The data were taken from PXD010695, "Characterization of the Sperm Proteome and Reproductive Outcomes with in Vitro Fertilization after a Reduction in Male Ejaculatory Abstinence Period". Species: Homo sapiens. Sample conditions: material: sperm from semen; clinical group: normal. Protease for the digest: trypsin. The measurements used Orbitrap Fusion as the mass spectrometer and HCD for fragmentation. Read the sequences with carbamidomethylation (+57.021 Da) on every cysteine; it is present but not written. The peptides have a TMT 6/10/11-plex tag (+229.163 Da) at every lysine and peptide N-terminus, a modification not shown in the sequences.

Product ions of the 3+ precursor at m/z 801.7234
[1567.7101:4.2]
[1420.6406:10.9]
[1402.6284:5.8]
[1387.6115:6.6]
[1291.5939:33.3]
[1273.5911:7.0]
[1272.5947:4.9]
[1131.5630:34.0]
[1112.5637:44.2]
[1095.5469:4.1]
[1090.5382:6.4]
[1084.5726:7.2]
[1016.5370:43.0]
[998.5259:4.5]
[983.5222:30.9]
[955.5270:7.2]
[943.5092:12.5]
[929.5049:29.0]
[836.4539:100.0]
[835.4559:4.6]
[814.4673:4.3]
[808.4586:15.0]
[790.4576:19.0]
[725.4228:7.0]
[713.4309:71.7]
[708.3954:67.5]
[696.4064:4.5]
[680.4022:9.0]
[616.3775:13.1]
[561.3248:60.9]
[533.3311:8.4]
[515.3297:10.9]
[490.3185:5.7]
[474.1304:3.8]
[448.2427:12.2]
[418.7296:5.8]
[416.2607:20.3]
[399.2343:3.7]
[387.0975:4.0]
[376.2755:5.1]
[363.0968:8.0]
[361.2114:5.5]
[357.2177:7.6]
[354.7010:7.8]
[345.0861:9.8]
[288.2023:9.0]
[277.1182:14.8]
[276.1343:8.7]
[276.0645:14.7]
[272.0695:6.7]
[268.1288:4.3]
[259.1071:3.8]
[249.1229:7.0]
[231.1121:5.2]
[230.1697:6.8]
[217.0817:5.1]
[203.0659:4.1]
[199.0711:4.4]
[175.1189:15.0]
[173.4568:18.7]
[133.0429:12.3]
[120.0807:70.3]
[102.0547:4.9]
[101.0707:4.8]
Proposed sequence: MSLFQFECDSESPTVQLR
Match probability: 99%
Calculated mass: 2402.1449 Da
Mass error: +1.4 ppm
Intensity explained: 88%
Backbone bonds with an ion: 16 of 17
Protein match: Fascin-3 (FSCN3, Q9NQT6)
Location: 294-311
Peak assignments: b5 836.4539 | y6 713.4309 | imm(F) 120.0807 | b4 708.3954 | b3 561.3248 | b7 1112.5637 | y9 1016.5370 | y10 1131.5630 | y11 1291.5939 | b6 983.5222 | y8 929.5049 | y3 416.2607 | a5 808.4586 | y1 175.1189 | int FE 277.1182 | int CD 276.0645 | y5 616.3775 | imm(C(cam)) 133.0429 | b2 448.2427 | y4 515.3297 | y12 1420.6406 | int CDS-18 345.0861 | a4 680.4022 | y2 288.2023 | int FQ 276.1343 | a3 533.3311 | int CDS 363.0968 | y6^2+ 357.2177 | a6 955.5270 | a7 1084.5726 | y11-18 1273.5911 | int FE-28 249.1229 | intact tag 230.1697 | b9 1387.6115 | y12-18 1402.6284 | b1 361.2114 | int SE 217.0817 | b8 1272.5947 | imm(E) 102.0547 | imm(Q) 101.0707 | y9-18 998.5259 | y6-17 696.4064 | int SE-18 199.0711 | y13 1567.7101 | b7-17 1095.5469 | int DS 203.0659 | int FE-18 259.1071 | y3-17 399.2343